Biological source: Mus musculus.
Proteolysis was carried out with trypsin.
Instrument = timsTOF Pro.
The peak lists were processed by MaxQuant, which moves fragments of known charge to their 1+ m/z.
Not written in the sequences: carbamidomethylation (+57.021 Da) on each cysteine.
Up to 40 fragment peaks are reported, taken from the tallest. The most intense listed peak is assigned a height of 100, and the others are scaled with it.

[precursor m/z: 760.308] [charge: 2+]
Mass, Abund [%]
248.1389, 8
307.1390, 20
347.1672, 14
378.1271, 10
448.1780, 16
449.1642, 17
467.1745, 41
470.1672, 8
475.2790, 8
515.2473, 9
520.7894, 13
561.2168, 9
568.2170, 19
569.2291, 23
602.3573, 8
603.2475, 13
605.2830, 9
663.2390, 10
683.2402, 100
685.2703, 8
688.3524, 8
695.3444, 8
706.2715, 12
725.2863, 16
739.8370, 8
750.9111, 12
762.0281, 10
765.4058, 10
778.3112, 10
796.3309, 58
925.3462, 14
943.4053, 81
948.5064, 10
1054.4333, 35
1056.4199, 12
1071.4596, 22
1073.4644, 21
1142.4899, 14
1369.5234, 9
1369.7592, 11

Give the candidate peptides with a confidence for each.
DDFAQFLDTCCK
Conf.: high, 99%

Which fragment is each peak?
y2 (307.14), int FAQ (347.17), b3 (378.13), b4 (449.16), y3 (467.17), y4 (568.22), y5 (683.24), b6-H2O (706.27), y6-H2O (778.31), y6 (796.33), y7 (943.41), y8-NH3 (1054.43), y8 (1071.46), y9 (1142.49)

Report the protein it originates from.
Albumin (Alb, P07724), residues 573 to 584.

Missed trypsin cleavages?
None present.